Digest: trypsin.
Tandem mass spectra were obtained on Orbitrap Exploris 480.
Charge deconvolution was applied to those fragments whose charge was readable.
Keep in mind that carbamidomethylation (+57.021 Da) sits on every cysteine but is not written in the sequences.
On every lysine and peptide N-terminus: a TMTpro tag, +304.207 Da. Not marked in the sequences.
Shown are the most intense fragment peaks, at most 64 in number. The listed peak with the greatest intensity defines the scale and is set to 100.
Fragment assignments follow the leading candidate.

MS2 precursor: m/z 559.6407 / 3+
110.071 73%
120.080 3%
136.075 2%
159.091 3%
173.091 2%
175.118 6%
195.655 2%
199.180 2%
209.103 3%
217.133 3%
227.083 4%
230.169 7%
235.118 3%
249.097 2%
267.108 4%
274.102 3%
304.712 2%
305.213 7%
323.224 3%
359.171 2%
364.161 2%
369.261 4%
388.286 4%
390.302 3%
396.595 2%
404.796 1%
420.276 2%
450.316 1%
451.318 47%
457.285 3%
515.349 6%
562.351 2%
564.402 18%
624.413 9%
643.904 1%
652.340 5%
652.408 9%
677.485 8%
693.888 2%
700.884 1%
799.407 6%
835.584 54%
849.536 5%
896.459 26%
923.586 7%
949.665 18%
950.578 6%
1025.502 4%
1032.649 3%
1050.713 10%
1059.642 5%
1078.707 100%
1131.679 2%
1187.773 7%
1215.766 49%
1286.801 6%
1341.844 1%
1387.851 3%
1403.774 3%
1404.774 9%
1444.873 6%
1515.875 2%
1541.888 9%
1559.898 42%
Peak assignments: imm H = 110.071 | imm F = 120.080 | imm Y = 136.075 | y1 = 175.118 | whole tag = 305.213 | int. PFN = 359.171 | int. PHE = 364.161 | a1 = 390.302 | b2 = 515.349 | a3 = 624.413 | y5 = 652.340 | b3 = 652.408 | y6 = 799.407 | y7 = 896.459 | y8 = 1025.502
Putative peptide: IPHEPFNTYVR
Conf.: 99%
Precursor error: -0.2 ppm; Explained intensity: 25%; Cleavages seen: 6 of 10; Observed mass: 1675.900 Da; Residues the ladder does not order: I1-P2, N7-V10